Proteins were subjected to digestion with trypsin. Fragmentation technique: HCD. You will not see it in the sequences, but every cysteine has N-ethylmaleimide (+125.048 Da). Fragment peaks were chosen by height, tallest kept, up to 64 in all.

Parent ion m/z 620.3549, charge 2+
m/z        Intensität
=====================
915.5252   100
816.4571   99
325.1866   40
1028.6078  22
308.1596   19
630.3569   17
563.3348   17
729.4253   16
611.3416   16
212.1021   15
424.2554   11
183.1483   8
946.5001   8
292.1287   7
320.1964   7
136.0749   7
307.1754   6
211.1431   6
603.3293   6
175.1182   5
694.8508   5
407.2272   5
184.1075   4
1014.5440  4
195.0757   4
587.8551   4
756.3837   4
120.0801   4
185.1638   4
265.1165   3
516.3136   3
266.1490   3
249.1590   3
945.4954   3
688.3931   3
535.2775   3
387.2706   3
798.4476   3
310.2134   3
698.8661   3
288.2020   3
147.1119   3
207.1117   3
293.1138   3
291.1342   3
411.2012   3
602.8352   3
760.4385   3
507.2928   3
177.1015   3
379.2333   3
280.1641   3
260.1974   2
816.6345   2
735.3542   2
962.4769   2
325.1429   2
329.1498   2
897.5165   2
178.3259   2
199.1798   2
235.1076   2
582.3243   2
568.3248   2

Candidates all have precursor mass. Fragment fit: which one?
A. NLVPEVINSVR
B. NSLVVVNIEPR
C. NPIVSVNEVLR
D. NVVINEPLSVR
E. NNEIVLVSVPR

C
b and y ions matched in the spectrum: 4 for A, 2 for B, 13 for C, 2 for D and 2 for E.

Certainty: 99%
Annotated peaks: y1 = 175.12, y2 = 288.20, y3 = 387.27, y4 = 516.31, y5 = 630.36, y6 = 729.43, y7 = 816.46, y8 = 915.53, y9 = 1028.61, y10^2+ = 563.33, b2 = 212.10, b3 = 325.19, b4 = 424.26, y7-18 = 798.45, y8-18 = 897.52, b2-17 = 195.08, b3-18 = 307.18, b3-17 = 308.16, b4-17 = 407.23, a2 = 184.11, int PI-28 = 183.15, int PI = 211.14, int PIV = 310.21